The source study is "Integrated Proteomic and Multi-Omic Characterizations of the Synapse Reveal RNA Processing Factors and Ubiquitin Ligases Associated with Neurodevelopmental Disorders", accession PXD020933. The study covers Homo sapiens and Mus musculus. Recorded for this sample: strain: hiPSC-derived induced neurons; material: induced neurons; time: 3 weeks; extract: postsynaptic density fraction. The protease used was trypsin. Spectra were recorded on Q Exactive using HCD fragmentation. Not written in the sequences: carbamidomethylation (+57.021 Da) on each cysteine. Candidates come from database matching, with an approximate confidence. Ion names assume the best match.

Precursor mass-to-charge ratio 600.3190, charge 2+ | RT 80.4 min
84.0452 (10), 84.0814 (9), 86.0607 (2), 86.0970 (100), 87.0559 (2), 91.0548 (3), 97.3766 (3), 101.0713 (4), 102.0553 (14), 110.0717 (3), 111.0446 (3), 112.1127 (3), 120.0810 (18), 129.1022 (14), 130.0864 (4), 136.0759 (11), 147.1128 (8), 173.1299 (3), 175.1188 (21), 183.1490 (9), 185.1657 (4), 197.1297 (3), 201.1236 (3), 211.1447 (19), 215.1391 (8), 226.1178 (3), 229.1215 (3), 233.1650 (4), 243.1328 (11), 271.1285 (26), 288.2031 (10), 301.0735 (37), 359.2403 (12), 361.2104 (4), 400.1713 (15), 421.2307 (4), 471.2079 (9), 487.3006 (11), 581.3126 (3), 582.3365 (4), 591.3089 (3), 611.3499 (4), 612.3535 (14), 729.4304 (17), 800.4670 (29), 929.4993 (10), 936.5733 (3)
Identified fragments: 84.0452 is imm E-H2O | 86.0970 is imm L/I | 101.0713 is imm Q | 102.0553 is imm E | 175.1188 is y1+ | 243.1328 is a2+ | 271.1285 is b2+ | 288.2031 is y2+ | 471.2079 is b4+ | 487.3006 is y4+ | 591.3089 is precursor-H2O++ | 729.4304 is y6+ | 929.4993 is y8+
Best match: [Acetyl]-VEAEELAQLR
Reliability: leaning, 70%
Other contenders: [Acetyl]-VEEAELAQLR, doubtful, 30%
Observed mass: 1198.623 Da